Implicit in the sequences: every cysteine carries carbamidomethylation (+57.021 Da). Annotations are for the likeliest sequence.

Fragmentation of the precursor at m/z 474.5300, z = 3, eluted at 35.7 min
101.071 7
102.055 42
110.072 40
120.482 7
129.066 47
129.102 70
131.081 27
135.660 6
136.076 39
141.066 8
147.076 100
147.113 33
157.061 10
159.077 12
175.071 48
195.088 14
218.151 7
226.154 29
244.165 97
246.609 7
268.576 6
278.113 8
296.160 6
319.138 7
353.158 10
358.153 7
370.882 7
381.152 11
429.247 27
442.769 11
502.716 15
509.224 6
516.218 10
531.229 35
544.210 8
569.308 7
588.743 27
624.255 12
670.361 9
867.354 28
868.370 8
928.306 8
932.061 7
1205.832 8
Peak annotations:
  147.113 y(1) +K
  244.165 y(2) +P
  429.247 y(4) +AN
  867.354 y(7) +YCD
  502.716 y(8)^2+ +H
  531.229 y(9)^2+ +G
  588.743 y(10)^2+ +D
  624.255 y(11)^2+ +A
  175.071 b(2) +SS
  278.113 b(6)^2+
  129.102 y(1)-18
  226.154 y(2)-18
  157.061 b(2)-18
  147.076 a(2)
  131.081 internal SA-28
  141.066 internal SA-18
  159.077 internal SA
  195.088 internal GH
  358.153 internal GHY
  381.152 internal ADGH
  110.072 H immonium
  136.076 Y immonium
ID: SSADGHYCDANPK 0.99
Modifications: only the fixed ones
Formula: C57H84N18O23S
Calculated monoisotopic mass: 1420.5677 Da
Mass error: +0.3 ppm
Intensity explained: 74%
Bond coverage: 8 of 12
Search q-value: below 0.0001
Order not shown by the fragments: Y7-D9, A10-N11

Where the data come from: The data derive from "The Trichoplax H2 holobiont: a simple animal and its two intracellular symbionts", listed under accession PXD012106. The material is from Trichoplax sp. H2. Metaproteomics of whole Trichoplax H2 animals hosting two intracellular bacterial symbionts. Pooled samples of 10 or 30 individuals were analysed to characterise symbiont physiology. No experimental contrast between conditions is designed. Experimental condition: material: whole animals. Cleaved with trypsin. Measured on Q Exactive (HCD).